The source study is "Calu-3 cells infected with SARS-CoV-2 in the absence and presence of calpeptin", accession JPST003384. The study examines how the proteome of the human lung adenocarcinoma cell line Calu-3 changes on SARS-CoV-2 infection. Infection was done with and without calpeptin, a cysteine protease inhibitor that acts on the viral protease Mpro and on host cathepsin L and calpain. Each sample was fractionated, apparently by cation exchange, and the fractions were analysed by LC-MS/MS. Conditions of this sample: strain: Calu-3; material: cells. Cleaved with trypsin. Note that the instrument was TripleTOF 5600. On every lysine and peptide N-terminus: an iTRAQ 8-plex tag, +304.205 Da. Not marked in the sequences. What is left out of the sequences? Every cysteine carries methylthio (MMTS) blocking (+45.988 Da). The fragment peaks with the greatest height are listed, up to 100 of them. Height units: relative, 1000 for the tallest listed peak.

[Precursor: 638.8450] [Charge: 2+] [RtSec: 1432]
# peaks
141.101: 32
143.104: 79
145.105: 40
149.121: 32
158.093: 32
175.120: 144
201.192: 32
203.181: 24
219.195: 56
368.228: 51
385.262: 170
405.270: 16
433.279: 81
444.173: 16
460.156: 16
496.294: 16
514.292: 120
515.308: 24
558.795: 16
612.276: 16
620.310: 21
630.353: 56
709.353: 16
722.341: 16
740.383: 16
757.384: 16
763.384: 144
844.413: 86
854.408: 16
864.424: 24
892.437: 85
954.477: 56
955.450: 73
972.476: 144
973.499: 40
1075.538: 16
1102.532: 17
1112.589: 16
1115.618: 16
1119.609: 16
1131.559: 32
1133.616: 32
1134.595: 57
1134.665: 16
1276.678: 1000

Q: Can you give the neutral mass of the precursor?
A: M = (m/z − 1.00728) × 2 = 1275.675 Da.

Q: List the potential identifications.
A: QSQDEPLR (almost certain)

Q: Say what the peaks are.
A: 175.120 y(1); 385.262 y(3); 514.292 y(4); 757.384 y(6); 844.413 y(7); 433.279 b(1); 763.384 b(4); 892.437 b(5); 158.093 y(1)-NH3; 368.228 y(3)-NH3; 496.294 y(4)-H2O; 630.353 b(3)-H2O; 972.476 b(6)-NH3; 405.270 a(1); 1276.678 precursor

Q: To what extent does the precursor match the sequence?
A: Error in ppm: +2.2 (calculated m/z 638.8436).